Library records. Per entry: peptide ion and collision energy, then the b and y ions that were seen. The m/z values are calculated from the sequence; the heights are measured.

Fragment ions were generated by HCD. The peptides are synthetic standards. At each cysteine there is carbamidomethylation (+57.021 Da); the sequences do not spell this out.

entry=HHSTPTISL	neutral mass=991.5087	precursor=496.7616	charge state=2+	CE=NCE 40
110.071 / 36 = imm H; 132.102 / 50 = y1+; 219.134 / 72 = y2+; 232.106 / 1 = b4++; 275.125 / 100 = b2+; 280.632 / 1 = b5++; 331.156 / 4 = b6++; 362.157 / 12 = b3+;
463.205 / 32 = b4+; 560.258 / 3 = b5+; 661.305 / 26 = b6+; 774.389 / 4 = b7+

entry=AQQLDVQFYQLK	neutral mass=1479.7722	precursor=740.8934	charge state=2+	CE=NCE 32
147.113 / 15 = y1+; 200.103 / 100 = b2+; 260.197 / 24 = y2+; 328.162 / 62 = b3+; 388.255 / 27 = y3+; 441.246 / 9 = b4+; 551.319 / 43 = y4+; 556.273 / 5 = b5+;
655.341 / 3 = b6+; 698.387 / 38 = y5+; 783.400 / 2 = b7+; 826.446 / 29 = y6+; 925.514 / 24 = y7+; 1040.541 / 47 = y8+; 1153.625 / 31 = y9+; 1281.684 / 20 = y10+

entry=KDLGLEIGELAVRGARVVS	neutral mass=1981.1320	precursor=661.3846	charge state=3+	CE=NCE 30
106.050 / 2 = y1+; 205.118 / 1 = y2+; 244.129 / 17 = b2+; 357.213 / 15 = b3+; 414.235 / 4 = b4+; 514.322 / 18 = y10++; 527.319 / 6 = b5+; 578.844 / 2 = y11++;
588.346 / 3 = y6+; 607.354 / 27 = y12++; 656.361 / 22 = b6+; 663.896 / 38 = y13++; 728.418 / 52 = y14++; 769.445 / 5 = b7+; 784.960 / 22 = y15++; 813.470 / 76 = y16++;
826.467 / 4 = b8+; 870.012 / 81 = y17++; 927.526 / 100 = y18++; 955.509 / 5 = b9+

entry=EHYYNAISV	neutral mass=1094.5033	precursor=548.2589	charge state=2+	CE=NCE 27
118.086 / 17 = y1+; 205.118 / 100 = y2+; 267.109 / 7 = b2+; 318.202 / 3 = y3+; 354.143 / 3 = b5++; 389.661 / 9 = b6++; 430.172 / 9 = b3+; 446.203 / 2 = b7++;
489.719 / 9 = b8++; 593.235 / 5 = b4+; 707.278 / 15 = b5+; 778.315 / 95 = b6+; 891.400 / 55 = b7+; 978.432 / 7 = b8+